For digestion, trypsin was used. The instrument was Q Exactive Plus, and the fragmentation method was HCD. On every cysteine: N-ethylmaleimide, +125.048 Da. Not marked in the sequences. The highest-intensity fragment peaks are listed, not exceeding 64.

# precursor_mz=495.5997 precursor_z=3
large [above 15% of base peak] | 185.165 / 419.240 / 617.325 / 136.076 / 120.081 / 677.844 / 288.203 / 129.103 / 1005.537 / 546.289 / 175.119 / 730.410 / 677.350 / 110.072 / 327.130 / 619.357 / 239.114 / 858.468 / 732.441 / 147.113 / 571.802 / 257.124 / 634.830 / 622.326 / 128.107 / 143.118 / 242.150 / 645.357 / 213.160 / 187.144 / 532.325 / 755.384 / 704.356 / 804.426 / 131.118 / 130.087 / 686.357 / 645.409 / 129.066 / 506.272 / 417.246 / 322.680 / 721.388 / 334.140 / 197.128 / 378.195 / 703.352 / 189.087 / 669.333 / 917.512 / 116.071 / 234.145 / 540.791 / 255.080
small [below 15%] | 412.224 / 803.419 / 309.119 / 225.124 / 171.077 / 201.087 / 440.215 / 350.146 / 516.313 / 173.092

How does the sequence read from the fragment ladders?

Precursor m/z = 495.5997, charge = 3+, neutral mass = 1483.777 Da.

y fragments, read from the C-terminus, starting with one water and one proton (19.018):
y1 175.119: +156.101 = R
y2 288.203: +113.084 = L/I
y3 417.246: +129.043 = E
y4 546.289: +129.043 = E
y5 617.325: +71.036 = A
y6 730.410: +113.085 = L/I
y7 858.468: +128.058 = Q
y8 1005.537: +147.069 = F
Going from the last y ion to the whole peptide (MH+): 479.25 = an unresolved gap

b ladder, read from the N-terminal end, beginning with a proton (1.007):
b2 242.150: +241.143 = a gap that may be L/I + Q (this step gives no order)
b ion 755.384: +513.234 = an unresolved gap

The complement of y 1005.537 lies 238.10 from b 242.150: a gap that may be H + T (this step gives no order)

Together the steps give [241.143][238.10]FQLAEELR, with each open stretch written as its mass. L is written for L/I.

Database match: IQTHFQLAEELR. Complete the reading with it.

241.143 Da is IQ, whose residues add up to 241.143.
238.10 Da is TH, whose residues add up to 238.107.
The whole peptide comes to 1483.778 Da, against 1483.777 measured.

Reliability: 99%
Peak assignments: 110.072 -> immonium H, 120.081 -> immonium F, 173.092 -> internal AE-CO, 175.119 -> y1, 201.087 -> internal AE, 225.124 -> b2-NH3, 239.114 -> internal TH, 242.150 -> b2, 288.203 -> y2, 378.195 -> b6++, 417.246 -> y3, 546.289 -> y4, 571.802 -> y9++, 617.325 -> y5, 622.326 -> y10++, 677.350 -> y11-H2O++, 677.844 -> y11-NH3++, 686.357 -> y11++, 730.410 -> y6, 755.384 -> b6, 858.468 -> y7, 1005.537 -> y8